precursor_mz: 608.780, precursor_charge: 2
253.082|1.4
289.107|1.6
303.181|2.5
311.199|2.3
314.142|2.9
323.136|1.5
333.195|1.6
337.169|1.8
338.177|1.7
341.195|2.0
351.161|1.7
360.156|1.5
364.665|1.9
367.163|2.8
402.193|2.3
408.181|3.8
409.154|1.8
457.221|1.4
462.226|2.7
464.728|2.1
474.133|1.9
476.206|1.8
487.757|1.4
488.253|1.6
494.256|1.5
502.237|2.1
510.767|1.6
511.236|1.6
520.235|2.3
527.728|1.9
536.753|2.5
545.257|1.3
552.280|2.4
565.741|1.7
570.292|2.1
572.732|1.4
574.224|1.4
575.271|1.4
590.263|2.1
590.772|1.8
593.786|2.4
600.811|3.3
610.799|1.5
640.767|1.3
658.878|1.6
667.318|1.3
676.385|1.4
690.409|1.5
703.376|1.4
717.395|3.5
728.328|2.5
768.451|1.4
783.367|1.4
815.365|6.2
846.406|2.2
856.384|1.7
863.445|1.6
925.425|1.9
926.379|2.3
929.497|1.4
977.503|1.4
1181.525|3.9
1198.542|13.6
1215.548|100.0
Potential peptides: {"SGGSISHEEGTR": "70%"}
Neutral mass: 1215.545 Da
Interpreted peaks:
b4: 289.107
y6^2+: 364.665
b5: 402.193
y7^2+: 408.181
y4: 462.226
y8^2+: 464.728
y10^2+: 536.753
y6: 728.328
y7: 815.365

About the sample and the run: The sample under study is from Akkermansia muciniphila ATCC BAA-835. The sample: strain: ATCC BAA-835; treatment: monoculture; medium: BHI base medium; material: cell pellet; time: 24 h. Proteins were cut into peptides with trypsin. Measured on timsTOF Pro.